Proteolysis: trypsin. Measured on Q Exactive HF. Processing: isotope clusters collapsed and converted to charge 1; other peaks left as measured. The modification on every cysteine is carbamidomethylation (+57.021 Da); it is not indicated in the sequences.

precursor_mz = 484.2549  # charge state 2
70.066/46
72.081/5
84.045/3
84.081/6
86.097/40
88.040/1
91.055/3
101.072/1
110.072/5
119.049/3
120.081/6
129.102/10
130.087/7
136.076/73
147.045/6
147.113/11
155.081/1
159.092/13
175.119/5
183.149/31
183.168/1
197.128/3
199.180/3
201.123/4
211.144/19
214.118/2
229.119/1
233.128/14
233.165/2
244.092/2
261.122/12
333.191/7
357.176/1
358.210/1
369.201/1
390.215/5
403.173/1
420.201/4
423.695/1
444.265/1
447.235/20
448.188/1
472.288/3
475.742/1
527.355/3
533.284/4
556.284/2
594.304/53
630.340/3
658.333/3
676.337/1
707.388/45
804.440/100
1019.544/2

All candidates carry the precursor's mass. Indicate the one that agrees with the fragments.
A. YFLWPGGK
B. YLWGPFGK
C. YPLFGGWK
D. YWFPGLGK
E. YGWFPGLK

C, that is, YPLFGGWK. Looking at matched b and y ions, we get 3 for A, 2 for B, 8 for C, 2 for D and 2 for E.

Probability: 99%
Assigned peaks:
m/z 70.07: imm P
m/z 84.08: imm K-NH3
m/z 86.10: imm L/I
m/z 120.08: imm F
m/z 129.10: y1-H2O
m/z 130.09: y1-NH3
m/z 136.08: imm Y
m/z 147.11: y1
m/z 159.09: imm W
m/z 183.15: internal PL-CO
m/z 211.14: internal PL
m/z 233.13: a2
m/z 261.12: b2
m/z 333.19: y2
m/z 358.21: internal PLF
m/z 390.22: y3
m/z 447.24: y4
m/z 475.74: parent-NH3++
m/z 594.30: y5
m/z 658.33: internal PLFGGW
m/z 707.39: y6
m/z 804.44: y7